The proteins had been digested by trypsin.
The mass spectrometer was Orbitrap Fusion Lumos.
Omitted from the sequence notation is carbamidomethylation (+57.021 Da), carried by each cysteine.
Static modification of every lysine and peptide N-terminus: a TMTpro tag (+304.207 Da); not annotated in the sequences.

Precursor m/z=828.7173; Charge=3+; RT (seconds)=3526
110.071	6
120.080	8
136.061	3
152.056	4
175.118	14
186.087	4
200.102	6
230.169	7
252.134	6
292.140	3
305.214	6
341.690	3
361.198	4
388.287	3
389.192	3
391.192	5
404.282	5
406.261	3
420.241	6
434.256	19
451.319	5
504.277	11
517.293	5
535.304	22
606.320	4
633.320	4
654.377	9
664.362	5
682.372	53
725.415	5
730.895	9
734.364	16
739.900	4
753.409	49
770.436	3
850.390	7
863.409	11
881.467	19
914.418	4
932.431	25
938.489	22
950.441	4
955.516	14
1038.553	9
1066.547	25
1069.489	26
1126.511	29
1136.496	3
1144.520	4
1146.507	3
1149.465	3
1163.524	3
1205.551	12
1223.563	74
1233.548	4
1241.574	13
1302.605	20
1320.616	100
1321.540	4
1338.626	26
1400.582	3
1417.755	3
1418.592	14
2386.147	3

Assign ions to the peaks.
| m/z | ion |
|---|---|
| 175.12 | y1 +R |
| 391.19 | y3 +SE |
| 504.28 | y4 +L |
| 633.32 | y5 +E |
| 734.36 | y6 +T |
| 863.41 | y7 +E |
| 1321.54 | y11 |
| 1418.59 | y12 +P |
| 434.26 | b1 +E |
| 535.30 | b2 +T |
| 682.37 | b3 +F |
| 753.41 | b4 +A |
| 881.47 | b5 +Q |
| 938.49 | b6 +G |
| 1066.55 | b7 +Q |
| 932.43 | y8-98 |
| 1069.49 | y9-98 |
| 1149.47 | y9-18 |
| 1126.51 | y10-98 |
| 1223.56 | y11-98 |
| 1320.62 | y12-98 |
| 1400.58 | y12-18 |
| 517.29 | b2-18 |
| 664.36 | b3-18 |
| 1146.51 | b18-18^2+ |
| 406.26 | a1 |
| 654.38 | a3 |
| 725.42 | a4 |
| 1038.55 | a7 |
| 186.09 | int. QG |
| 200.10 | int. AQ |
| 252.13 | int. PPG |
| 292.14 | int. PGH |
| 389.19 | int. PPGH |
| 110.07 | imm(H) |
| 120.08 | imm(F) |
| 305.21 | tag ion |

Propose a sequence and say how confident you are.
ETFAQGQPPGHS(+79.97)ETELSER, probability 0.99

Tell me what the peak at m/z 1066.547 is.
The ion b7 accounts for m/z 1066.547: the first 7 residues (ETFAQGQ), charge 1+.

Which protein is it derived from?
Phospholipid-transporting ATPase VA (Atp10a, O54827), residues 1337 to 1355.

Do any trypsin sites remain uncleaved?
Missed cleavages: none.